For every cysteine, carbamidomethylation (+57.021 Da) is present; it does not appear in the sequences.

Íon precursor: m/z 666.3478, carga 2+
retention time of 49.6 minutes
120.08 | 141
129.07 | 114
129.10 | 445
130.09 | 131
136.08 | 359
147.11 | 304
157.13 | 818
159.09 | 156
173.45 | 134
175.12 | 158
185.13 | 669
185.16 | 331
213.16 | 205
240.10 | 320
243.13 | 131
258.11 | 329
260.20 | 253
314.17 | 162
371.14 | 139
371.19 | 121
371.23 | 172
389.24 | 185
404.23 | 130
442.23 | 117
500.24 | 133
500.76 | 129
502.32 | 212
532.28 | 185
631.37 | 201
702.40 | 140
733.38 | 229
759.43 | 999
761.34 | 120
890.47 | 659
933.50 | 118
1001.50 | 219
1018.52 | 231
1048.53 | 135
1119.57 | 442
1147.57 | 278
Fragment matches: y1 = 147.11 | y2 = 260.20 | y3 = 389.24 | y4 = 502.32 | y5 = 631.37 | y6 = 702.40 | y7 = 759.43 | y8 = 890.47 | y9 = 1018.52 | y10 = 1147.57 | b2 = 185.13 | b3 = 314.17 | b4 = 442.23 | y1-H2O = 129.10 | y1-NH3 = 130.09 | y3-H2O = 371.23 | y9-NH3 = 1001.50 | y9-H2O++ = 500.76 | a2 = 157.13 | internal GA = 129.07 | internal EQ-H2O = 240.10 | internal LE = 243.13 | internal EQ = 258.11 | internal LEQ = 371.19
First choice: ALEQMGAEIEIK - firm
Monoisotopic mass: 1330.6803 Da
Mass error: +0.6 ppm
Share of listed intensity explained: 70%
Backbone bonds with an ion: 10 of 11
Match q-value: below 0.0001
Source protein: UDP-N-acetylglucosamine 1-carboxyvinyltransferase (murA, A0AA86ANM3)

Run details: The study's record names Sulfurospirillum multivorans and Sulfurospirillum cavolei NBRC 109482. Recorded for this sample: material: cells; extract: crude extract, short SDS gel cleanup. Proteins were digested with trypsin. Mass spectrometer Orbitrap Fusion, fragmentation HCD.